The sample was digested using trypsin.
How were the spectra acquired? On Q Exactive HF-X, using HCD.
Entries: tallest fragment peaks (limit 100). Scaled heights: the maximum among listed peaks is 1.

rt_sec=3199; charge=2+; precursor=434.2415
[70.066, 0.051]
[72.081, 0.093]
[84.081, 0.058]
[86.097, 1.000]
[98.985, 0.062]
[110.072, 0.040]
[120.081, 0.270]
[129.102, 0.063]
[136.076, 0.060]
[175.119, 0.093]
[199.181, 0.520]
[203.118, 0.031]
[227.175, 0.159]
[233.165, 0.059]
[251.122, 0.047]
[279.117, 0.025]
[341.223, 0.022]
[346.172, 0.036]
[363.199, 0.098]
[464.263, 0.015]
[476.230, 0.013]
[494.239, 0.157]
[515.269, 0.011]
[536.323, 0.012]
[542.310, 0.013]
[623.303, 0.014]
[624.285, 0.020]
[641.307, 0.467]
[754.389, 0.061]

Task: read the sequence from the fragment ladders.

Neutral mass 866.468 Da (precursor m/z 434.2415, 2+).

Series: y; read from: C-terminus; start: water plus a proton (19.018):
y1 175.119: +156.101 = R
y3 363.199: +188.080 = tentatively G + M, or S + T, order unknown
y4 494.239: +131.040 = M
y5 641.307: +147.068 = F
y6 754.389: +113.082 = L/I
From the final y ion to the full peptide (MH+): 113.09 = L/I

Reading, N- to C-terminus: LLFM<gap 188.080>R (unresolved stretches are given as masses). Mass does not tell L from I, so L stands for either.

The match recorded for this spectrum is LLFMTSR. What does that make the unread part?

188.080 = TS (calculated 188.080)
The peptide's calculated mass is 866.468 Da.

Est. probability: 99%
Marked peaks: 86.097 immonium L/I, 199.181 a2, 641.307 y5, 120.081 immonium F, 227.175 b2, 494.239 y4, 363.199 y3, 175.119 y1, 754.389 y6, 251.122 int. FM-CO, 346.172 y3-NH3, 279.117 int. FM, 624.285 y5-NH3, 623.303 y5-H2O, 476.230 y4-H2O